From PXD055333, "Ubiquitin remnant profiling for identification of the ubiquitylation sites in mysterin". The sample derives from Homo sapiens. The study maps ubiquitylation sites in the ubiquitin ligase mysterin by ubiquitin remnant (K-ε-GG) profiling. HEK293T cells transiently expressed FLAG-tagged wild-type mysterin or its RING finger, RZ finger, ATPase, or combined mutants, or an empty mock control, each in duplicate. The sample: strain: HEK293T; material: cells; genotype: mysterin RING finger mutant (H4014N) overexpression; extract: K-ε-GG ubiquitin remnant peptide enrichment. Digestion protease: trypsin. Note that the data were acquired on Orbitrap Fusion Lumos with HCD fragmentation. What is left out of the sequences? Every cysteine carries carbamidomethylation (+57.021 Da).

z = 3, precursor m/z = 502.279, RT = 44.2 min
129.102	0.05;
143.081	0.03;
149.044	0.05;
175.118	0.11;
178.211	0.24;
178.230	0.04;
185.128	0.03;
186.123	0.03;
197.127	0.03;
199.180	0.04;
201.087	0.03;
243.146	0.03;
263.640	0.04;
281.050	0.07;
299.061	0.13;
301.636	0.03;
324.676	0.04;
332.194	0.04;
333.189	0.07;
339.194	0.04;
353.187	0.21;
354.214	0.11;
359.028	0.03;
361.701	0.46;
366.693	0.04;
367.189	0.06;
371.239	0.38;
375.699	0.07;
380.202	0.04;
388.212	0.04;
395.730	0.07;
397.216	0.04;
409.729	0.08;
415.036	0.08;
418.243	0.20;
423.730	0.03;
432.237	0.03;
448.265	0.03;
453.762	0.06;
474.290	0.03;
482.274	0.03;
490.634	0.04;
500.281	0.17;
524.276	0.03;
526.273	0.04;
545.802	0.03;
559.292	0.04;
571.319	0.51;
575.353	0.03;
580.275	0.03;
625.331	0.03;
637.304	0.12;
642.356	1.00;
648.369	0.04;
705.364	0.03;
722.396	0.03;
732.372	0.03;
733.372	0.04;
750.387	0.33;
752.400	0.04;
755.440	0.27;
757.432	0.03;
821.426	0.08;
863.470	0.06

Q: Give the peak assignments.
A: 175.12 y1; 371.24 y3; 186.12 y3^2; 500.28 y4; 571.32 y5; 642.36 y6; 755.44 y7; 380.20 b2; 637.30 b4; 750.39 b5; 375.70 b5^2; 863.47 b6; 432.24 b6^2; 354.21 y3-NH3; 482.27 y4-H2O; 625.33 y6-NH3; 732.37 b5-H2O; 366.69 b5-H2O^2; 367.19 b5-NH3^2; 423.73 b6-NH3^2; 722.40 a5; 143.08 AA internal; 185.13 LA internal; 197.13 PV internal; 201.09 AE internal

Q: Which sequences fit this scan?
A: HK(gg)EQLLAAEPVR
P(correct): 99%